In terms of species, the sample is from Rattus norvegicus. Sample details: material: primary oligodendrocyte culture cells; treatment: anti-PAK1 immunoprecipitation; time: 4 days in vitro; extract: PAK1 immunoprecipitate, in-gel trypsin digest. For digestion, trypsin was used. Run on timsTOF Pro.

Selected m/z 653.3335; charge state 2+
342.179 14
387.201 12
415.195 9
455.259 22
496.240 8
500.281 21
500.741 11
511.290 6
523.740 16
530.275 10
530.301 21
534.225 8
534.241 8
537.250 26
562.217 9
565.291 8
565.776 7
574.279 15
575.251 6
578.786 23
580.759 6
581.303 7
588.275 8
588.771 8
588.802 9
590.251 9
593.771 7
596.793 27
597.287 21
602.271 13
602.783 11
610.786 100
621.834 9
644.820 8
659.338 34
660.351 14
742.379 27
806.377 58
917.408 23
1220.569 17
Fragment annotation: 530.301: y4 | 659.338: y5 +E | 806.377: y6 +M[+15.9949] | 917.408: y7 +E[-18.0106] | 596.793: y9(2+) +KF | 500.281: b4 | 742.379: y6-CH4SO | 523.740: y8-H2O(2+) | 588.275: y9-NH3(2+) | 644.820: prec-NH3(2+) | 387.201: int(KFE[-18.0106]) | 588.771: y9-NH3(2+) 13C
Top hit: IKFE[-18.0106]M[+15.9949]EQNLR - 90%
Elemental formula: C57H92N16O17S
Monoisotopic mass: 1304.6547 Da
Source protein: Keratin, type I cytoskeletal 9 (KRT9, P35527)
Residues: 241-250
Protein's organism: Homo sapiens
Order not shown by the fragments: K2-F3, Q7-R10